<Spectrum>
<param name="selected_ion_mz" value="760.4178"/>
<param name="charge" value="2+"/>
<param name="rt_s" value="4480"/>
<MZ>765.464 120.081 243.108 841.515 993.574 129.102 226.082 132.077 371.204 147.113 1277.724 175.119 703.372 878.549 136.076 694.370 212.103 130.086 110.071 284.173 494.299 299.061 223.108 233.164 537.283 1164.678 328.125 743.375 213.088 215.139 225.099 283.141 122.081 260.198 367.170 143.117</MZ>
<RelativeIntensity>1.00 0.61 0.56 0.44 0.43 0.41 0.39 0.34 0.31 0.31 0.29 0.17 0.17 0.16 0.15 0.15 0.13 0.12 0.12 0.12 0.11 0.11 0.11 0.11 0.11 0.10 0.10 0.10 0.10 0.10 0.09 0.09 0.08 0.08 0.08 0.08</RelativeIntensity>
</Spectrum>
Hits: {"NQNGLDIPALLSHK": "99%"}
Modifications: none
Calculated monoisotopic mass: 1518.8154 Da
Error: +3.7 ppm
Bonds covered: 7 of 13
Protein's organism: Solanum lycopersicum
Precursor neutral mass: 1518.821 Da
Order not fixed by the main ion series: N1-Q2, N3-L5, P8-L11
Ions assigned: {"H immonium": 110.071, "y1-H2O": 129.102, "y1-NH3": 130.086, "y1": 147.113, "b2-H2O": 225.099, "b2-NH3": 226.082, "b2": 243.108, "y2": 284.173, "y3": 371.204, "y7": 765.464, "y8": 878.549, "y9": 993.574, "y12": 1277.724}

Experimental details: The biological source of the sample is Solanum lycopersicum. The sample: strain: Micro-Tom; material: stamens from 10 mm floral buds. The sample was digested using trypsin. MS/MS acquired on Q Exactive.